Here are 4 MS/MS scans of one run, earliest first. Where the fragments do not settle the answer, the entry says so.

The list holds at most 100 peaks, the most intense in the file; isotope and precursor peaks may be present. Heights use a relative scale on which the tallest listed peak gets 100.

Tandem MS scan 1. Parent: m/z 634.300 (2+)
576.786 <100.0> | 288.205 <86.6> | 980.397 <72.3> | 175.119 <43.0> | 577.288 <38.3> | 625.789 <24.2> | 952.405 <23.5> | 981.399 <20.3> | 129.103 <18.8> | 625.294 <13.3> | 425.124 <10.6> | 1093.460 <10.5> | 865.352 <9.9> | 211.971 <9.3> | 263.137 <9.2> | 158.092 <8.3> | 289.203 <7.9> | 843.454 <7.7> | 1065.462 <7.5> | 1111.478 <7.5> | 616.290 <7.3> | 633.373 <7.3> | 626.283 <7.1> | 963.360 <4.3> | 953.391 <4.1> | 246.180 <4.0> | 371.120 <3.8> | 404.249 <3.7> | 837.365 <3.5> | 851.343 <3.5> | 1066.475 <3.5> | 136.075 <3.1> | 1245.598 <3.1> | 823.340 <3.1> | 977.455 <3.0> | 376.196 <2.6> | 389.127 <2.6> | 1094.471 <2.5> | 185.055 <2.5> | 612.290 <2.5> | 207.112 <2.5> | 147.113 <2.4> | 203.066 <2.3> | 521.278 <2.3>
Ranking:
- DSAEQQGIEIR and a sodium ion in place of a proton (+21.982 Da), position not fixed by the fragments - 75%
Marked peaks: y10^2 at 576.786, y2 at 288.205, b9 at 980.397, y1 at 175.119, y10^2+i at 577.288, parent-NH3^2 at 625.789, a9 at 952.405, b9+i at 981.399, parent-H2O^2 at 625.294, b4 at 425.124, b10 at 1093.460, y1-NH3 at 158.092, y7 at 843.454, b9-NH3 at 963.360, b8 at 851.343, y8-NH3 at 977.455, b10+i at 1094.471, b2-H2O at 185.055, b2 at 203.066

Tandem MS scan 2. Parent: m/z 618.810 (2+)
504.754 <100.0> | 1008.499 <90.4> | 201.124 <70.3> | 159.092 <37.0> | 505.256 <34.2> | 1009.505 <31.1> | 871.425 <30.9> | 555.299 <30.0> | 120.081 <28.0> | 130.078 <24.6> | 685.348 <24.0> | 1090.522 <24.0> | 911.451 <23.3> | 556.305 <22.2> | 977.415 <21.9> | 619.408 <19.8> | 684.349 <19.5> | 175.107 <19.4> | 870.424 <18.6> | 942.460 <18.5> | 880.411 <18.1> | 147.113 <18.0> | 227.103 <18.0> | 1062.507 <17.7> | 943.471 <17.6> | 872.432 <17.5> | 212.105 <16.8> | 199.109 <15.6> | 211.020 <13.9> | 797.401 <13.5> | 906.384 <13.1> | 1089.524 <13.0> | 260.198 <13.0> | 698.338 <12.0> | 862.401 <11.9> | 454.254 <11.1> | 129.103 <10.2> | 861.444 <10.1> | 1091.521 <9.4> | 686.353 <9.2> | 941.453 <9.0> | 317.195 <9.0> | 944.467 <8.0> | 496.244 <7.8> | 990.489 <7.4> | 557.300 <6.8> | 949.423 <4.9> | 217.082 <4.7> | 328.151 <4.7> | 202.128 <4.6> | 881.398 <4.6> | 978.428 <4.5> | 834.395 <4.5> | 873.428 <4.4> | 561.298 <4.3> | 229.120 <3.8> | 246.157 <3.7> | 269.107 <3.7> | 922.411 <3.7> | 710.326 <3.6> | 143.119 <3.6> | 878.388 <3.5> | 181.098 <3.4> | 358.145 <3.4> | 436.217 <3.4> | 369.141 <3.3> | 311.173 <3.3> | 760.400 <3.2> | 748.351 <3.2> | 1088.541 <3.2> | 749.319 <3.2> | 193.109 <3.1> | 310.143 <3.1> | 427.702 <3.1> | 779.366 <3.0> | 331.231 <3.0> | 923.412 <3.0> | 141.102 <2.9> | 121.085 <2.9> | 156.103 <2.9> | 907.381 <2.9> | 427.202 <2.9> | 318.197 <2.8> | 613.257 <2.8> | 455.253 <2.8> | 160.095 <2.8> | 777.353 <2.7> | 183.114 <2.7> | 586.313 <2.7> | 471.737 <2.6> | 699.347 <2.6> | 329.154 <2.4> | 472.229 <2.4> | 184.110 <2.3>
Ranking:
- DIPNVSEEALK with a sodium ion in place of a proton (+21.982 Da); the site is not settled - 90%
Marked peaks: y9^2 at 504.754, y9 at 1008.499, a2 at 201.124, y9^2+i at 505.256, y9+i at 1009.505, b10 at 1090.522, y8 at 911.451, b9 at 977.415, y1 at 147.113, a10 at 1062.507, int(PN) at 212.105, y7 at 797.401, b8 at 906.384, y2 at 260.198, y6 at 698.338, y1-H2O at 129.103, b10+i at 1091.521, y9-NH3^2 at 496.244, y9-H2O at 990.489, a9 at 949.423, a2+i at 202.128, y10^2 at 561.298, b2 at 229.120, a8 at 878.388, int(PNV) at 311.173, y3 at 331.231, b8+i at 907.381, b7 at 777.353, y6+i at 699.347, int(PN-CO) at 184.110

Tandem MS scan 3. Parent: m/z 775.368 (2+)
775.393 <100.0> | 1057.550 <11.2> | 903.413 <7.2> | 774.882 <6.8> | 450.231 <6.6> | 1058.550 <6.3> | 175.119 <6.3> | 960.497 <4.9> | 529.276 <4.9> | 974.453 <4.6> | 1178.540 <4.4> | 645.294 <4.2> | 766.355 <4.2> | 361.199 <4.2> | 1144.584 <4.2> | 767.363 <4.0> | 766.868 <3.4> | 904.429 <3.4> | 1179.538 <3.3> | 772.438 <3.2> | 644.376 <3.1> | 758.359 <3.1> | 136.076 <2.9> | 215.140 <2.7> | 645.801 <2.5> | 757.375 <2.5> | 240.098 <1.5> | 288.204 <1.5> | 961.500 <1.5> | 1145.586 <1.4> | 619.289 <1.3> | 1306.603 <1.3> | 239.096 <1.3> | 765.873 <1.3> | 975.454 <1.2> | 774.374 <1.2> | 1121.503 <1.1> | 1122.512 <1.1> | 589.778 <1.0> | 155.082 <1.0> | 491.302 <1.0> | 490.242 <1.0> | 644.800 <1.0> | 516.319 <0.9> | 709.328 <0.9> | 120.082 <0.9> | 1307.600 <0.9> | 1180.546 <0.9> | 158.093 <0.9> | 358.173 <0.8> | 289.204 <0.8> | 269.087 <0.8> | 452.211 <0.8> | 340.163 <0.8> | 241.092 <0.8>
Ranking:
- LEQGFAHFEEWR via the M+1 peak - 99%
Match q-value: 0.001
Marked peaks: y6 at 903.413, y1 at 175.119, y7 at 974.453, y9 at 1178.540, y10-NH3^2 at 645.294, y5 at 766.355, y2 at 361.199, y5+i at 767.363, y9+i at 1179.538, a2 at 215.140, y10-NH3^2+i at 645.801, y4 at 619.289, y10 at 1306.603, y7+i at 975.454, y9^2 at 589.778, y3 at 490.242, y10-H2O^2 at 644.800, y11-H2O^2 at 709.328, imm. F at 120.082, y10+i at 1307.600, y9+2i at 1180.546, y1-NH3 at 158.093, y6^2 at 452.211

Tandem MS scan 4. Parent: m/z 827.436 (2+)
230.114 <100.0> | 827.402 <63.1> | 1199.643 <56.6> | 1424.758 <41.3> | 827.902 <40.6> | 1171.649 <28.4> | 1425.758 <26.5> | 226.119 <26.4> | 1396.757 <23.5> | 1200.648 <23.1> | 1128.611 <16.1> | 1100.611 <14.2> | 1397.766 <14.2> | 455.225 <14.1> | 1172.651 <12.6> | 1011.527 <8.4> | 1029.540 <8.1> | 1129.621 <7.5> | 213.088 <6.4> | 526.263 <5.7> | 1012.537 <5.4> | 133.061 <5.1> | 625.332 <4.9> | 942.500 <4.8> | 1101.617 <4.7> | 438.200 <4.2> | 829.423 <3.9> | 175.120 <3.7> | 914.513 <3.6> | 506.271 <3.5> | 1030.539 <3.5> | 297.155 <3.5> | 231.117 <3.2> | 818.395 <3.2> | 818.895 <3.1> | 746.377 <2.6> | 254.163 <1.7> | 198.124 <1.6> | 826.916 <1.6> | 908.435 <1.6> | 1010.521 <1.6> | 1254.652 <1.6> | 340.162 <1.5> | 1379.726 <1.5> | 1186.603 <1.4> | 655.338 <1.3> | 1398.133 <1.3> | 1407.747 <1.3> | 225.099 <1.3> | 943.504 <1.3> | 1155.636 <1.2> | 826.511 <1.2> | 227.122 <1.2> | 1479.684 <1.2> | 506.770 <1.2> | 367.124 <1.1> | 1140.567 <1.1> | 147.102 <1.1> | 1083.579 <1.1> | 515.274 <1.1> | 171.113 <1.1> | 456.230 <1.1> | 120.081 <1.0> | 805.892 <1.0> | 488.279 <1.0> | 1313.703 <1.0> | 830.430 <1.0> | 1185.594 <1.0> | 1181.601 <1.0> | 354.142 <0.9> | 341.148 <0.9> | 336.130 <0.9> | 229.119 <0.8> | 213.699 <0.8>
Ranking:
- RPEIEGFISVAPQPN - 99%
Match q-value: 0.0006
Marked peaks: y2 at 230.114, b11 at 1199.643, b13 at 1424.758, a11 at 1171.649, b13+i at 1425.758, int(PQ) at 226.119, a13 at 1396.757, b11+i at 1200.648, b10 at 1128.611, a10 at 1100.611, a13+i at 1397.766, y4 at 455.225, a11+i at 1172.651, b9-H2O at 1011.527, b9 at 1029.540, b10+i at 1129.621, y2-NH3 at 213.088, y5 at 526.263, b9-H2O+i at 1012.537, y1 at 133.061, b5 at 625.332, b8 at 942.500, a10+i at 1101.617, y4-NH3 at 438.200, b7 at 829.423, a8 at 914.513, b9-H2O^2 at 506.271, b9+i at 1030.539, int(APQ) at 297.155, y2+i at 231.117, b2 at 254.163, int(PQ-CO) at 198.124, y12-NH3 at 1254.652, y3-H2O at 340.162, b8+i at 943.504, int(PQ)+i at 227.122, b9-H2O^2+i at 506.770, y11-H2O at 1140.567, b9^2 at 515.274, int(VA) at 171.113, y4+i at 456.230, imm. F at 120.081, b7+i at 830.430, y3-NH3 at 341.148

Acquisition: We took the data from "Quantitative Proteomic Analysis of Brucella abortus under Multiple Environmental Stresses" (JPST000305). Taxonomy: Brucella abortus. Conditions of this sample: strain: 104-M; material: cells. The peptides come from proteins digested with trypsin. Instrument of acquisition: Q Exactive.